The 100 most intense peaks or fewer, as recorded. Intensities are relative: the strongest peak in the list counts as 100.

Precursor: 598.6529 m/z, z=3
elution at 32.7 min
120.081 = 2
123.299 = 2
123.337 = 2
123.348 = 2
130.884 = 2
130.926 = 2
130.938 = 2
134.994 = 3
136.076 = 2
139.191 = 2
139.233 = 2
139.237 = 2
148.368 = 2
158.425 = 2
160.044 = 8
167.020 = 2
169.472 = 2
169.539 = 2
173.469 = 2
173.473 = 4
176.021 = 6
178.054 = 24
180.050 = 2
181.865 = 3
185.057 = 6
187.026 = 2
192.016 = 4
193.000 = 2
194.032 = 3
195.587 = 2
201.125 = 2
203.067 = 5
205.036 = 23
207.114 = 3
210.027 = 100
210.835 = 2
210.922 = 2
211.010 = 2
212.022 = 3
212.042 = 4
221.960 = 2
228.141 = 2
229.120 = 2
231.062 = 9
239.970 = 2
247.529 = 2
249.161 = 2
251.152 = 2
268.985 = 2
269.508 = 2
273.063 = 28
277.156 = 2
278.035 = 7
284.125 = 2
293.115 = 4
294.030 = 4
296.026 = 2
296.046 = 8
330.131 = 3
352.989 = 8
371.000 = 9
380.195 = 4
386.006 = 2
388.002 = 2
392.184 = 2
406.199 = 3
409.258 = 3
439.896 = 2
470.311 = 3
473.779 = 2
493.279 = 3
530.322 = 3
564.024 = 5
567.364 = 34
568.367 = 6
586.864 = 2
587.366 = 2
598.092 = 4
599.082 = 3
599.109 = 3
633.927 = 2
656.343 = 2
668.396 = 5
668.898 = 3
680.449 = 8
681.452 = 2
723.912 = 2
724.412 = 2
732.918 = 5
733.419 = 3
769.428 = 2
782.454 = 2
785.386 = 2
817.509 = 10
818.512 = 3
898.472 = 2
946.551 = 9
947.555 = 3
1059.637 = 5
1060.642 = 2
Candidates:
1. DDVEYIIEHLPPVVR, confident
Elemental formula: C82H128N20O25
Calculated mass: 1792.9359 Da
Mass error: +0.5 ppm
Share of listed intensity explained: 30%
Bonds covered: 10 of 14
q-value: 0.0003
Neutral mass: 1792.937 Da
Peptide ends: one end was not made by the enzyme
Order not fixed by the main ion series: P12-R15
Annotation: y5 = 567.364 | y7 = 817.509 | b2 = 231.062 | y8 = 946.551 | y6 = 680.449 | y5 isotope = 568.367 | a2 = 203.067 | y12++ = 732.918 | y11++ = 668.396 | y9 = 1059.637 | int. IEH = 380.195 | y7++ = 409.258 | y12++ isotope = 733.419 | y11++ isotope = 668.898 | y4 = 470.311 | b3 = 330.131 | int. IIEH = 493.279 | y8 isotope = 947.555 | y9++ = 530.322 | y7 isotope = 818.512 | int. EYI = 406.199 | y12-H2O++ = 723.912 | y13++ = 782.454 | y10++ = 586.864 | y9 isotope = 1060.642 | int. VEY = 392.184 | y6 isotope = 681.452 | y12-H2O++ isotope = 724.412 | y8++ = 473.779 | Y immonium = 136.076 | y10++ isotope = 587.366

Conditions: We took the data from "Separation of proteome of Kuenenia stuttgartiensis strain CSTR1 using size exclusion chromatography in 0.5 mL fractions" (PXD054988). organism=Candidatus Kuenenia stuttgartensis. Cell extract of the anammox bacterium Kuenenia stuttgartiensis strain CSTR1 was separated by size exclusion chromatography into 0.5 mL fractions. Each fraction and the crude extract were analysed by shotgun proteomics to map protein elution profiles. The sample: run type: fraction series; strain: CSTR1; material: cell extract; extract: size exclusion fraction F17 (0.5 mL); fraction: F17. The protease used was trypsin. Spectra were recorded on Orbitrap Fusion using HCD fragmentation.